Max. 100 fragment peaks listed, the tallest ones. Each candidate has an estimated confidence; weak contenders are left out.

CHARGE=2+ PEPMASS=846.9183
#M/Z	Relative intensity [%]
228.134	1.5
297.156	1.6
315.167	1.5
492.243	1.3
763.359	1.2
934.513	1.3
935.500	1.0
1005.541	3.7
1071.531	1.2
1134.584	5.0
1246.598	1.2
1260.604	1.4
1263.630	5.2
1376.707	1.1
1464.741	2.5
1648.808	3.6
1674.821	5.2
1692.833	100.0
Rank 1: VTTNPVELWASPNSR plus a sodium ion in place of a proton (+21.982 Da), site not determined, less likely, 30%; alternatively none of these, more likely than not, 70%
Marked peaks: 763.359 b(7) | 1260.604 y(11)-NH3 | 1692.833 prec

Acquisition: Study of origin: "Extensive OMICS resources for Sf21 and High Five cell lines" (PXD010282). The study's record names Spodoptera frugiperda and Trichoplusia ni. Proteogenomic resource study building genome assemblies and gene predictions for the insect cell lines Sf21 (Spodoptera frugiperda) and High Five (Trichoplusia ni). Deep proteomes of each cell line were acquired to validate predicted genes; there is no experimental treatment. The proteins were cleaved with trypsin. Note that fragments of known charge are reported as if singly charged.